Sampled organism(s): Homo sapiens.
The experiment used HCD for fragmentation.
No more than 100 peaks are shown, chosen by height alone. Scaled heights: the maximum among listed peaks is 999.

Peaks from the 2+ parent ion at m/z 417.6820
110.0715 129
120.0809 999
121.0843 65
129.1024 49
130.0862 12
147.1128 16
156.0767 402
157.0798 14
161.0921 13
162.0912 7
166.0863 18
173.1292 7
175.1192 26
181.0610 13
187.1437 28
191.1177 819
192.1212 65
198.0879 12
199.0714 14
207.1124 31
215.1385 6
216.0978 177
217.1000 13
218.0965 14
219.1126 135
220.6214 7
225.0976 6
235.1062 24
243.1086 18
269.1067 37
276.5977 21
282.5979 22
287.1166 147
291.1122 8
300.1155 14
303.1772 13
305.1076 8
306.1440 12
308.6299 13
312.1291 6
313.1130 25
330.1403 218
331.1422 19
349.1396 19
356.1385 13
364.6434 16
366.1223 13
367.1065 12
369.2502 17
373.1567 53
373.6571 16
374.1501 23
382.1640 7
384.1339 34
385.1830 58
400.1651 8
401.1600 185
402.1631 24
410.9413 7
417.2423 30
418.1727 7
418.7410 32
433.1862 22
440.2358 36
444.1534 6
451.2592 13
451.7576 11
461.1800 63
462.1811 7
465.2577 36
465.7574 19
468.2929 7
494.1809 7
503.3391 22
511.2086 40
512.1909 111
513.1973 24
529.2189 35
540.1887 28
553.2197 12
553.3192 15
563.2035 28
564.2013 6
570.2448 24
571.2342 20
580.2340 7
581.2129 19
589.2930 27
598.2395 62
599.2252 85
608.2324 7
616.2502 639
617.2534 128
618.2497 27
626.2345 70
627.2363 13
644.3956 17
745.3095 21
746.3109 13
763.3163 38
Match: AFSQNMH (0.99)
PTMs: none
Elemental formula: C35H51N11O11S
Precursor mass error: +0.5 ppm
Matched intensity: 82%
Cleavages seen: 6 of 6
Protein: Endothelial zinc finger protein induced by tumor necrosis factor alpha (ZNF71, Q9NQZ8)
Taxon: Homo sapiens
Observed mass: 833.349 Da
Stretches of unproven order: none
Ions assigned:
immonium H: 110.0715
immonium F: 120.0809
immonium F iso1: 121.0843
y1: 156.0767
y1 iso1: 157.0798
a2: 191.1177
a2 iso1: 192.1212
int. SQ-18: 198.0879
int. FS-28: 207.1124
int. SQ: 216.0978
int. SQ iso1: 217.1000
b2: 219.1126
int. FS: 235.1062
int. QN: 243.1086
y2-18: 269.1067
y2: 287.1166
y5-17^2: 300.1155
b3: 306.1440
y5^2: 308.6299
int. SQN-18: 312.1291
int. SQN: 330.1403
int. SQN iso1: 331.1422
y6-18^2: 373.1567
y6-18^2 iso1: 373.6571
int. QNM: 374.1501
y6^2: 382.1640
y3-17: 384.1339
y3: 401.1600
y3 iso1: 402.1631
int. SQNM: 461.1800
int. SQNM iso1: 462.1811
y4-18: 511.2086
y4-17: 512.1909
y4-17 iso1: 513.1973
y4: 529.2189
y5-18: 598.2395
y5-17: 599.2252
y5: 616.2502
y5 iso1: 617.2534
y6-18: 745.3095
y6-18 iso1: 746.3109
y6: 763.3163